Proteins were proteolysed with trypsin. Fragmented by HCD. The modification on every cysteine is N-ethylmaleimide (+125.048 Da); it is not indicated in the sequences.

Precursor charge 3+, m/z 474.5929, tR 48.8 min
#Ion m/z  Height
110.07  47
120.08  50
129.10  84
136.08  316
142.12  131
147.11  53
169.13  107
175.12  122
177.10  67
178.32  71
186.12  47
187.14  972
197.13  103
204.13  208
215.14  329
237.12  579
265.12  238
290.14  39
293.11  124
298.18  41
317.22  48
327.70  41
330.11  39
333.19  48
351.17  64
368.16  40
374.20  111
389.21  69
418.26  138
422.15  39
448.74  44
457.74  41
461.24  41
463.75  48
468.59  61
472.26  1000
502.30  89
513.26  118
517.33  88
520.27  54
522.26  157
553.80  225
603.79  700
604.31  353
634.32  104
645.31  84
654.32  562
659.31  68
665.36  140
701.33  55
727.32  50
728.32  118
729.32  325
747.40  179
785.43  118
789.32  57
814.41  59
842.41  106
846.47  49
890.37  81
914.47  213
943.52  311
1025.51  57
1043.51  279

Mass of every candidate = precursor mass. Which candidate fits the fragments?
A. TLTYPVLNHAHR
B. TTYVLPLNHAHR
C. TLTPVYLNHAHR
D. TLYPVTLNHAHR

(A)
Series b and y, matched ions: 10 for A, 5 for B, 8 for C and 7 for D.

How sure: firm
Fragment ions: 110.07 imm H, 136.08 imm Y, 175.12 y1, 187.14 a2, 197.13 b2-18, 215.14 b2, 237.12 TY-28 internal, 265.12 TY internal, 298.18 b3-18, 374.20 y6(2+), 461.24 b4-18, 463.75 y8-17(2+), 468.59 p-18(3+), 472.26 y8(2+), 520.27 y4, 553.80 y9(2+), 634.32 y5, 747.40 y6, 846.47 y7, 943.52 y8